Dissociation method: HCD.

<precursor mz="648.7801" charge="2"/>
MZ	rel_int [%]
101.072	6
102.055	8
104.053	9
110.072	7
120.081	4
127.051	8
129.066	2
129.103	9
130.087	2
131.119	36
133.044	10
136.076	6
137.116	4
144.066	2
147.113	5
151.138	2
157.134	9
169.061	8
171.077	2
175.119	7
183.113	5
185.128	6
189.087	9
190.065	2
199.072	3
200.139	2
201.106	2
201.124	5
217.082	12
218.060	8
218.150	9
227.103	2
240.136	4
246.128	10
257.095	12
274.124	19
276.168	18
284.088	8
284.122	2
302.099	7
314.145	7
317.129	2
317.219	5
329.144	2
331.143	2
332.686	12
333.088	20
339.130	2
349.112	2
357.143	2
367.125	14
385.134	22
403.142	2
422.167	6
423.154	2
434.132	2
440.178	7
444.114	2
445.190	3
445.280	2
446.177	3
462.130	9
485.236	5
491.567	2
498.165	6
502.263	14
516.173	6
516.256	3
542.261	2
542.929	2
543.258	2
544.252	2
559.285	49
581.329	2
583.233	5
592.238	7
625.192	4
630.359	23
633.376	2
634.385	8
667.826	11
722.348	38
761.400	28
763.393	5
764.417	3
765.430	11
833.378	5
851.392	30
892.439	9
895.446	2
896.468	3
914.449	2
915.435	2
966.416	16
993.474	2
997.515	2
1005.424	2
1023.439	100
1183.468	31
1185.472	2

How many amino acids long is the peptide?
Residues: 11.

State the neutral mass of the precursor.
Computed: 1295.546 Da. Method: (m/z − 1.00728) × 2.

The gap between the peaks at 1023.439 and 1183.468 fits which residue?
Peak-to-peak difference 160.029; matches cysteine (C) with carbamidomethylation, residue mass 160.031.

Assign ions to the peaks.
102.06  E immonium
133.04  C(cam) immonium
136.08  Y immonium
175.12  y1
190.07  int. C[Carbamidomethyl]G-CO
218.06  int. C[Carbamidomethyl]G
227.10  int. PE
246.13  a2
274.12  b2
276.17  y2
284.09  int. GDE-H2O
302.10  int. GDE
331.14  b3
333.09  int. C[Carbamidomethyl]GD
462.13  int. C[Carbamidomethyl]GDE
485.24  y4-NH3
502.26  y4
542.26  y5-NH3
559.29  y5
583.23  y10-H2O^2
592.24  y10^2
722.35  y6
833.38  y7-H2O
851.39  y7
966.42  y8
1005.42  y9-H2O
1023.44  y9
1183.47  y10

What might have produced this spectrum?
IC[Carbamidomethyl]GDEYGPETR - 99%